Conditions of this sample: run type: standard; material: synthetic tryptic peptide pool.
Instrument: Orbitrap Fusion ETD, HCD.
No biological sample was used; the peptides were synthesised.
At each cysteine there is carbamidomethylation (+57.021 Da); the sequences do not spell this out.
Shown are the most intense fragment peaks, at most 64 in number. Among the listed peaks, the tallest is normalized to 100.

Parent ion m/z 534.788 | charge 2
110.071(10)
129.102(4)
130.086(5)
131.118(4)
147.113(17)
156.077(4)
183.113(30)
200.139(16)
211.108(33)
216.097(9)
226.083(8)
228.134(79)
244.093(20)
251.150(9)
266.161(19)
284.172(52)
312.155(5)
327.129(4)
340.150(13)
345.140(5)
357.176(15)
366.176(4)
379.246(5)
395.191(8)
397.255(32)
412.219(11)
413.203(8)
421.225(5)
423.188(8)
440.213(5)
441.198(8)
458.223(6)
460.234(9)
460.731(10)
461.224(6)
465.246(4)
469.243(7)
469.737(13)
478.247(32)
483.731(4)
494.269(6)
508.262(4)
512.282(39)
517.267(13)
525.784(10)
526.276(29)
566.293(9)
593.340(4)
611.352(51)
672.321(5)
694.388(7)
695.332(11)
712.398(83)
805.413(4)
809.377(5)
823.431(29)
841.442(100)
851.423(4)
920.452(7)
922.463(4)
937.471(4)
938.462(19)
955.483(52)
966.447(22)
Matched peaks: 147.11 -> y_1 +K; 284.17 -> y_2 +H; 397.26 -> y_3 +I; 512.28 -> y_4 +D; 611.35 -> y_5 +V; 712.40 -> y_6 +T; 841.44 -> y_7 +E; 421.23 -> y_7²⁺; 955.48 -> y_8 +N; 478.25 -> y_8²⁺; 228.13 -> b_2 +LN; 357.18 -> b_3 +E; 458.22 -> b_4 +T; 672.32 -> b_6 +VD; 922.46 -> b_8 +IH; 129.10 -> y_1-H2O; 130.09 -> y_1-NH3; 266.16 -> y_2-H2O; 379.25 -> y_3-H2O; 494.27 -> y_4-H2O; 593.34 -> y_5-H2O; 694.39 -> y_6-H2O; 823.43 -> y_7-H2O; 412.22 -> y_7-H2O²⁺; 937.47 -> y_8-H2O; 938.46 -> y_8-NH3; 469.24 -> y_8-H2O²⁺; 469.74 -> y_8-NH3²⁺; 211.11 -> b_2-NH3; 340.15 -> b_3-NH3; 440.21 -> b_4-H2O; 441.20 -> b_4-NH3; 200.14 -> a_2; 525.78 -> p-H2O²⁺; 526.28 -> p-NH3²⁺; 216.10 -> internal NE-CO; 226.08 -> internal NE-H2O; 244.09 -> internal NE; 251.15 -> internal IH; 327.13 -> internal NET-H2O; 345.14 -> internal NET; 366.18 -> internal DIH; 465.25 -> internal VDIH; 110.07 -> Imm-H
Sequence: LNETVDIHK
Match confidence: 99%
Lower-ranked matches: none found
Mods: none | Calculated monoisotopic mass: 1067.5611 Da | Backbone bonds with an ion: 8 of 8 | Residues the ladder does not order: none